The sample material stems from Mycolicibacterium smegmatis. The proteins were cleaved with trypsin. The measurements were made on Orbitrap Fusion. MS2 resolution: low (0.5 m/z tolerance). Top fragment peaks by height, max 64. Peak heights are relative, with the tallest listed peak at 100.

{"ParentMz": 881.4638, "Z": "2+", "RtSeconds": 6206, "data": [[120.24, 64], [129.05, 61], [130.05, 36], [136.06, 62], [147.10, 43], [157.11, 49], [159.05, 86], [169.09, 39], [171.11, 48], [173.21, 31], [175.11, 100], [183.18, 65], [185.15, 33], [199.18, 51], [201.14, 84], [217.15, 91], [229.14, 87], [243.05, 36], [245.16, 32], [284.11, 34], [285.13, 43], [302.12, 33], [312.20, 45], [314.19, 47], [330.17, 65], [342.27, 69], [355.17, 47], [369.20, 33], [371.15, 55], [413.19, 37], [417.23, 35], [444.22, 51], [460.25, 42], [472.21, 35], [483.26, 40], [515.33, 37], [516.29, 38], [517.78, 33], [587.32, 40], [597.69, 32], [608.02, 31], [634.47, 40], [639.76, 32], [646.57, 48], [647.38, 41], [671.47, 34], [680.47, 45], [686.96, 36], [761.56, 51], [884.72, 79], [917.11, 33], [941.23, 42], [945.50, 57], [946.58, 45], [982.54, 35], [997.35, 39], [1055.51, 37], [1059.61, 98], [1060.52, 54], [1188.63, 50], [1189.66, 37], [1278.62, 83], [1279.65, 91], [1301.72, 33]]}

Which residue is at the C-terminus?
That is arginine (R).

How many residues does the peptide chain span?
A total of 17 residues.

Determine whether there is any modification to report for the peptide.
No, nothing to report.

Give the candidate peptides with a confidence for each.
TDIMLEGGPTLAGAFLR
Confidence: 99%

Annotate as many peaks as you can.
- y1+, 175.11
- y11+, 1059.61
- b2+, 217.15
- b3+, 330.17
- y9+, 945.50
- y11+ isotope, 1060.52
- y12+, 1188.63
- y1-H2O+, 157.11
- b3-H2O+, 312.20
- y6+, 634.47
- y12+ isotope, 1189.66
- y3-H2O+, 417.23
- y13+, 1301.72
- a3+, 302.12

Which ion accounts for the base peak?
At m/z 175.11 the ion is y1+, which denotes the last residue (R), charge 1+.